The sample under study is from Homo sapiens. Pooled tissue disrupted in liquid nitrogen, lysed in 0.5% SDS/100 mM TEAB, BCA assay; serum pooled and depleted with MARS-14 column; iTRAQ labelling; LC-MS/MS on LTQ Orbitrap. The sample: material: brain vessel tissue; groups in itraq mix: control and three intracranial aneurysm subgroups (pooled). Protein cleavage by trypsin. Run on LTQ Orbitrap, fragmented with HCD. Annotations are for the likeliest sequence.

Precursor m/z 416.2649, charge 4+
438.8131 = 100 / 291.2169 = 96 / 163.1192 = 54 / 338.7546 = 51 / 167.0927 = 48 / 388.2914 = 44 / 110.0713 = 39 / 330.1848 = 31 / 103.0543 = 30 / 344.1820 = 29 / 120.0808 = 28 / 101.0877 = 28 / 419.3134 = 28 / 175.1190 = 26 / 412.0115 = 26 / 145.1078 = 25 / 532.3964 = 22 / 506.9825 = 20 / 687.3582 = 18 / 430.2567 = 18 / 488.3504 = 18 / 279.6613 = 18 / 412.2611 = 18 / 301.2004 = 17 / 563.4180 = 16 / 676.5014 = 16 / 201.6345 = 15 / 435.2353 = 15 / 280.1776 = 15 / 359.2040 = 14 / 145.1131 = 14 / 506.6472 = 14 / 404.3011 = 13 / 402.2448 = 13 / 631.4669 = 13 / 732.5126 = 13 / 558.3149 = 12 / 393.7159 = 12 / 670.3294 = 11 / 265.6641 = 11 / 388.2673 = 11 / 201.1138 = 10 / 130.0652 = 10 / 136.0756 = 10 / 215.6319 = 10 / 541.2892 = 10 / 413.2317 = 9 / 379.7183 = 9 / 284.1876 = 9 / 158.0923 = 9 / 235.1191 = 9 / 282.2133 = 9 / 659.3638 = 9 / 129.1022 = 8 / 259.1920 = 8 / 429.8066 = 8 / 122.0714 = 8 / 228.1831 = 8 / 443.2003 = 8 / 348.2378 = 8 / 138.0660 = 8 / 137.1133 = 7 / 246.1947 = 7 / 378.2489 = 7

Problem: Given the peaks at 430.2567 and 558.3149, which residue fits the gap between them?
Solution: Difference 128.0582, in line with glutamine (Q) (residue mass 128.0586).

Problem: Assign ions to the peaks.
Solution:
b2²⁺	215.6319
y4³⁺	259.1920
b3²⁺	279.6613
y2²⁺	282.2133
y1	291.2169
y3²⁺	338.7546
b4²⁺	344.1820
y4²⁺	388.2914
b5²⁺	393.7159
p-NH3⁴⁺	412.0115
p-NH3⁴⁺ M+1	412.2611
b2-NH3	413.2317
y5-H2O²⁺	429.8066
b2	430.2567
b6-H2O²⁺	435.2353
y5²⁺	438.8131
y6²⁺	488.3504
b3-NH3	541.2892
b3	558.3149
y2	563.4180
a4	659.3638
b4-NH3	670.3294
y3	676.5014
b4	687.3582

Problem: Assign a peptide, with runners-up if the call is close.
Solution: [+144.1021]-REQEVTVLK[+144.1021]K[+144.1021]
ID confidence: 99%
Alternatives: none

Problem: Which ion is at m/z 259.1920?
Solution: m/z 259.1920 = y4³⁺; the last 4 residues (VLKK), charge 3+.

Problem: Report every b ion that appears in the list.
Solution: b2, b3, b4 and b5.

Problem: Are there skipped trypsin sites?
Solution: Uncut after R1 and K9; total 2.